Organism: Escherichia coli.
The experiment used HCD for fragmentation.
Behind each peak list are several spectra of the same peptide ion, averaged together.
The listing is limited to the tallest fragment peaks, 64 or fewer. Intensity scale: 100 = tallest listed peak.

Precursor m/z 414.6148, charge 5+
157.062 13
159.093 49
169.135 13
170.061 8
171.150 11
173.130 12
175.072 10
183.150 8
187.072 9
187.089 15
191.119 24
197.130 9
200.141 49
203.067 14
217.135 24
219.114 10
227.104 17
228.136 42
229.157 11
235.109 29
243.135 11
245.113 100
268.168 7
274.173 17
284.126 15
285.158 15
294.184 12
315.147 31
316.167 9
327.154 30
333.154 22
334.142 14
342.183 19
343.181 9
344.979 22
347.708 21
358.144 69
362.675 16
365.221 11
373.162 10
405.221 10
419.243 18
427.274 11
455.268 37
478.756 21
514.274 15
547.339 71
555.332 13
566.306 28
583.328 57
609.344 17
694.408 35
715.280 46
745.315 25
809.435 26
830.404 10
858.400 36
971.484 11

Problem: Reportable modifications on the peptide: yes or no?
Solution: No, none.

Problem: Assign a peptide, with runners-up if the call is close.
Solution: SDEEGRALLAAFDFPFRK
ID confidence: 99%

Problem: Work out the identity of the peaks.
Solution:
  175.072 a2
  203.067 b2
  217.135 y3-NH3 2+
  274.173 y4 2+
  334.142 int. AFD
  343.181 int. EGR
  347.708 y5 2+
  373.162 b7 2+
  405.221 y6 2+
  478.756 y7 2+
  514.274 y8 2+
  547.339 y4
  694.408 y5
  745.315 b7
  809.435 y6
  830.404 a8
  858.400 b8
  971.484 b9